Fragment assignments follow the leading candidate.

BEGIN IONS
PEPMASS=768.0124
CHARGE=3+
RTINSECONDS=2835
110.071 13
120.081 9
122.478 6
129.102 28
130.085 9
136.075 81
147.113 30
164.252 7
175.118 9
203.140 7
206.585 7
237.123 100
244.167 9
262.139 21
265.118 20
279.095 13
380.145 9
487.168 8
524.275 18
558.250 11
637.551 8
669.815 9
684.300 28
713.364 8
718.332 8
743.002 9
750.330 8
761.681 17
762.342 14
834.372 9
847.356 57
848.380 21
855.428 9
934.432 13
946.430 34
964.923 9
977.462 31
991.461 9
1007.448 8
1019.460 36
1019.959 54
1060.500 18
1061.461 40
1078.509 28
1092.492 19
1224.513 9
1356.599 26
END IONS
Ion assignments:
* 147.113 = y1
* 262.139 = y2
* 524.275 = y4
* 684.300 = y5
* 847.356 = y6
* 946.430 = y7
* 1061.461 = y8
* 1224.513 = y9
* 1019.460 = y17++
* 265.118 = b2
* 977.462 = b9
* 1078.509 = b10
* 1356.599 = b12
* 129.102 = y1-H2O
* 130.085 = y1-NH3
* 1092.492 = y18-NH3++
* 1060.500 = b10-H2O
* 237.123 = a2
* 762.342 = p-NH3+++
* 279.095 = internal YD
* 380.145 = internal TYD
* 136.075 = immonium Y
* 1019.959 = y17++ iso1
Best match: TYGVRPSSETYDVYC[+57.0215]YVDK - 0.99
PTMs: carbamidomethylation on C15
Chemical formula: C102H148N24O35S
Calculated monoisotopic mass: 2301.0260 Da
Precursor error: -4.6 ppm
Source protein: Aggrecan core protein (Acan, Q61282)
Organism: Mus musculus
Order not fixed by the main ion series: T1-Y2, G3-E9, Y16-V17

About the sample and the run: Organisms in this study: Homo sapiens and Mus musculus. Conditions of this sample: strain: C57BL/6; material: cerebellum; genotype: wild type; extract: whole tissue lysate (8 M urea); method: Orbitrap Exploris 480. The proteins underwent trypsin digestion. Fragmentation type: HCD.